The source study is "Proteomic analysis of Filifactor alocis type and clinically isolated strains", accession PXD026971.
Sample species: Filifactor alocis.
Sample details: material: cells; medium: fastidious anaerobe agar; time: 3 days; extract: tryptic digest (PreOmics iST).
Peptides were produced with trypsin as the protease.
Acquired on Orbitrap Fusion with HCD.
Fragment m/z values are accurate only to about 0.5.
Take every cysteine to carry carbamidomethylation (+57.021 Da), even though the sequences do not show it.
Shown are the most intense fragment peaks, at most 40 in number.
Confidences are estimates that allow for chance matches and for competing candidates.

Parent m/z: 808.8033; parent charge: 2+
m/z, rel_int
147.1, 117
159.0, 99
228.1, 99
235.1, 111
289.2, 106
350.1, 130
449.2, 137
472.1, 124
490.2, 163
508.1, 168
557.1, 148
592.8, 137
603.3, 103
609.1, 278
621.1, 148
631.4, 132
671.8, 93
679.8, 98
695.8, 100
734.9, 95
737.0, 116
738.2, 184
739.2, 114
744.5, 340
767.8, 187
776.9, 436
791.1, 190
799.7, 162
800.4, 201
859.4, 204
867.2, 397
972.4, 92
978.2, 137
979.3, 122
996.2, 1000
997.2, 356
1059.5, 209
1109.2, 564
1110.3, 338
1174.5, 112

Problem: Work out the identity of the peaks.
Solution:
289.2 y2+
449.2 y3+
609.1 y4+
738.2 y5+
867.2 y6+
996.2 y7+
1109.2 y8+
159.0 b2+
508.1 b5+
621.1 b6+
978.2 y7-H2O+
799.7 prec-H2O++
739.2 y5+ 13C
997.2 y7+ 13C
1110.3 y8+ 13C

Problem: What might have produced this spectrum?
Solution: SADSM[+15.9949]IEEECCNR (0.99)

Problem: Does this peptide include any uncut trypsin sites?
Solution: None.